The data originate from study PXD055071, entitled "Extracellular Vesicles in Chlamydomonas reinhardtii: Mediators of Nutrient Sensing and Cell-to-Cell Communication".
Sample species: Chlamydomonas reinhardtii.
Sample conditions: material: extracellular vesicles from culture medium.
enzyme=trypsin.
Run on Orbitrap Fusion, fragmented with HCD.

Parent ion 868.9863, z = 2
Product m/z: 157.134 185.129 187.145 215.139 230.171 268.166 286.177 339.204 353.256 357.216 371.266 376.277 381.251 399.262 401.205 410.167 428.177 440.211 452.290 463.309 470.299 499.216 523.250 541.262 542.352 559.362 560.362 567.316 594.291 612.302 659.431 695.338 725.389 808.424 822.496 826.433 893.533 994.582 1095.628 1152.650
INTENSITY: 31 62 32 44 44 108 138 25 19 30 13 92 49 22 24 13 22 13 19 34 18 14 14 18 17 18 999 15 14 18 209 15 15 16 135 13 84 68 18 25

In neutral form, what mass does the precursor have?
Neutral mass: 1735.958 Da; formula: (m/z − 1.00728) × 2.

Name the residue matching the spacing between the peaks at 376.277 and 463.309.
The residue matching the gap of 87.032 is serine (S), residue mass 87.032.

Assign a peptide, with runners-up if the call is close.
ALTLADGTTAYVPSK(+229.16) 0.99

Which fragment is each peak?
560.36 y3; 659.43 y4; 286.18 b3; 822.50 y5; 268.17 b3-18; 376.28 y1; 893.53 y6; 994.58 y7; 185.13 b2; 381.25 b4-18; 215.14 int. LT; 230.17 intact tag; 463.31 y2; 187.15 int. LT-28; 157.13 a2; 1152.65 y9; 401.21 int. TLAD; 399.26 b4; 452.29 b5-18; 470.30 b5; 1095.63 y8; 542.35 y3-18; 567.32 b6-18; 725.39 b8-18; 371.27 a4; 826.43 b9-18

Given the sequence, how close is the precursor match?
The theoretical value, m/z 868.9852, yields a relative error of +1.2 ppm.

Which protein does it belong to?
Uncharacterized protein (CHLRE_18g750047v5, A0A2K3CNK7), residues 3991 to 4005; it is shared, with other genes numbering 3.

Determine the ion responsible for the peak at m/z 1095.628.
The signal at m/z 1095.628 corresponds to y8, namely the last 8 residues (TTAYVPSK), charge 1+.

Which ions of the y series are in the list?
y1, y2, y3, y4, y5, y6, y7, y8 and y9.